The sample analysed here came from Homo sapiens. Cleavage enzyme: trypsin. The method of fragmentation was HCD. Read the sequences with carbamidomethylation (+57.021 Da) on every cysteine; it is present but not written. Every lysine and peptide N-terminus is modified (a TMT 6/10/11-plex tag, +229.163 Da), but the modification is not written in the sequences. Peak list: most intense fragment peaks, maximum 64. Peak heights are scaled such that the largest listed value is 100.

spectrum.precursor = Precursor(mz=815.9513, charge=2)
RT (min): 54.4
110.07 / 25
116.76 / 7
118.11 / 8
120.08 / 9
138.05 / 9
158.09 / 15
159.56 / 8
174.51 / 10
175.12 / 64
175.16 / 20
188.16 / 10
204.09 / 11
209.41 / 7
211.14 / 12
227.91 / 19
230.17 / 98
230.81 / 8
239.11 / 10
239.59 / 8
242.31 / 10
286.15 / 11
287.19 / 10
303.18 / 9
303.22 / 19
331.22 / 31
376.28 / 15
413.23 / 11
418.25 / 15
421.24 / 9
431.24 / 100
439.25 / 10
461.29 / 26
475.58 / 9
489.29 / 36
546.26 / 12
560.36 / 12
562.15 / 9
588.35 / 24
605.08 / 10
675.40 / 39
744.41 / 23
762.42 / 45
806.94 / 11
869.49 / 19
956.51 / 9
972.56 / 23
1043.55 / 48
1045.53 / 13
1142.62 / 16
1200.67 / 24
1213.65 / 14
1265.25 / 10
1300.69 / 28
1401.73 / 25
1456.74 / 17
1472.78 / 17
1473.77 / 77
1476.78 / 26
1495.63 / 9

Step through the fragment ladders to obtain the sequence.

The precursor ion (m/z 815.9513, charge 2+) has a neutral mass of 1629.888 Da.

Reading the y ions from the C-terminus, with water plus a proton (19.018) as the start:
y1 175.12: +156.10 = R
y2 303.18: +128.06 = Q
y3 431.24: +128.06 = Q
y4 546.26: +115.02 = D
y 869.49: +323.23 = a gap (residues unknown)
y 956.51: +87.02 = S
y 1043.55: +87.04 = S
y 1142.62: +99.07 = V
y 1213.65: +71.03 = A
y 1300.69: +87.04 = S
From: last y ion; to: whole peptide (MH+); difference: 330.21 = T with the terminal +229.16

In the b series, reading runs from the N-terminus and begins at a proton (1.007):
b1 331.22: +330.21 = T with the terminal +229.16
b2 418.25: +87.03 = S
b3 489.29: +71.04 = A
b4 588.35: +99.06 = V
b5 675.40: +87.05 = S
b6 762.42: +87.02 = S
b8 972.56: +210.14 = a gap that fits L/I + P (order open)
b10 1200.67: +228.11 = a gap that fits D + L/I, or E + V, or M + P (order open)
Delta mass, final b ion to full peptide (MH+ minus water): 412.21 = a gap (residues unknown)

From b 972.56, y 546.26 and the neutral mass: 113.08 = L/I

These steps get as far as TSAVSS{210.14}LDQQR, leaving the gaps open. L is written for L/I.

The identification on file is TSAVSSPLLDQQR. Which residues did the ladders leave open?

PL weighs 210.137, for the gap of 210.14.
Total: 1629.889 Da calculated, 1629.888 Da from the precursor.

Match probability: 99%
Fragment assignments:
| m/z | ion |
|---|---|
| 431.24 | y3 |
| 230.17 | tag ion |
| 175.12 | y1 |
| 1043.55 | y9 |
| 762.42 | b6 |
| 675.40 | b5 |
| 489.29 | b3 |
| 331.22 | b1 |
| 1300.69 | y12 |
| 461.29 | a3 |
| 588.35 | b4 |
| 1200.67 | b10 |
| 744.41 | b6-H2O |
| 972.56 | b8 |
| 869.49 | y7 |
| 303.22 | a1 |
| 1142.62 | y10 |
| 158.09 | y1-NH3 |
| 418.25 | b2 |
| 1213.65 | y11 |
| 211.14 | internal-PL |
| 546.26 | y4 |
| 560.36 | a4 |
| 806.94 | parent-H2O^2+ |
| 286.15 | y2-NH3 |
| 413.23 | y3-H2O |
| 439.25 | internal-PLLD |
| 303.18 | y2 |
| 956.51 | y8 |